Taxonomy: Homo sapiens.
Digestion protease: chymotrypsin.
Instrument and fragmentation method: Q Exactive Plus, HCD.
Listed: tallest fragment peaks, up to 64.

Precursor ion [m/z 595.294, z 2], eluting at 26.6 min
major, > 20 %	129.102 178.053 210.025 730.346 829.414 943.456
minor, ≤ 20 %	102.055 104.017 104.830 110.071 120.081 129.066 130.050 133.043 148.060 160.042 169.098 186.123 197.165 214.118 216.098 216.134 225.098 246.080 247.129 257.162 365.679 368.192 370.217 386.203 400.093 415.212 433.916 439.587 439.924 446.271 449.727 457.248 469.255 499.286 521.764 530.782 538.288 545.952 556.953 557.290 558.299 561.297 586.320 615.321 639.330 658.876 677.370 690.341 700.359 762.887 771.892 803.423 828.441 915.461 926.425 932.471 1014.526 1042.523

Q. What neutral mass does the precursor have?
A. The m/z less the proton mass (1.00728), all multiplied by 2, is 1188.573 Da.

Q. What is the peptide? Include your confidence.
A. RNVSTGDVNVE
Conf.: high, 99%

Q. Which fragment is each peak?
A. 102.055 (E immonium) | 130.050 (y1-H2O) | 148.060 (y1) | 247.129 (y2) | 365.679 (b7++) | 370.217 (b3) | 415.212 (b8++) | 457.248 (b4) | 521.764 (b10++) | 558.299 (b5) | 615.321 (b6) | 730.346 (b7) | 829.414 (b8) | 915.461 (a9) | 926.425 (b9-NH3) | 943.456 (b9) | 1014.526 (a10) | 1042.523 (b10)

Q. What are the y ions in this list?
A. y1 and y2.